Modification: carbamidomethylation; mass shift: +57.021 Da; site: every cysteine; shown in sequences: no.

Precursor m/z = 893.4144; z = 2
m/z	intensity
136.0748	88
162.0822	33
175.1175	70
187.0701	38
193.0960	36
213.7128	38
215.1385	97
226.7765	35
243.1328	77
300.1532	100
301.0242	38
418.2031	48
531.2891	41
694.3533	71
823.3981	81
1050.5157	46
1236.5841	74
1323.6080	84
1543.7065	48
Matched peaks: 175.12 (y1), 418.20 (y3), 531.29 (y4), 694.35 (y5), 823.40 (y6), 1050.52 (y8), 1236.58 (y10), 1323.61 (y11), 1543.71 (y13), 243.13 (b2), 300.15 (b3), 215.14 (a2), 187.07 (int(EG)), 136.07 (immonium Y)
Best hit: IEGYSGEQVEYLNER
Chance of being right: 99%
Chemical formula: C77H116N20O29; Theoretical neutral mass: 1784.8217 Da; Matched intensity: 84%; Bond coverage: 10 of 14; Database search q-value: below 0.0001; Neutral mass: 1784.814 Da

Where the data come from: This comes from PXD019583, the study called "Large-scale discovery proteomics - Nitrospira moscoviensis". Source organism: Nitrospira moscoviensis. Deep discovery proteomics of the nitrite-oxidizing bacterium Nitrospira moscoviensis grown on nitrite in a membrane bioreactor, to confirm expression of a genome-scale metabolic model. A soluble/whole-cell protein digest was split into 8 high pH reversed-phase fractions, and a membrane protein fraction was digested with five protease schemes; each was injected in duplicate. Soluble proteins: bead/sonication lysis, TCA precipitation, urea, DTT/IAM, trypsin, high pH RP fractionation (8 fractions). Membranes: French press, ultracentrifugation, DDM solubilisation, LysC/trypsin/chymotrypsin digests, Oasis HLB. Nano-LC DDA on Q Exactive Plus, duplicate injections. Recorded for this sample: run type: fraction series; strain: M-1; genome: NZ_CP011801.1; material: cells; medium: NOB mineral salts medium with nitrite; setting: membrane bioreactor, steady state; extract: soluble protein fraction, high pH reversed-phase fractionated; fraction: high pH fraction 8. Proteins were digested with trypsin.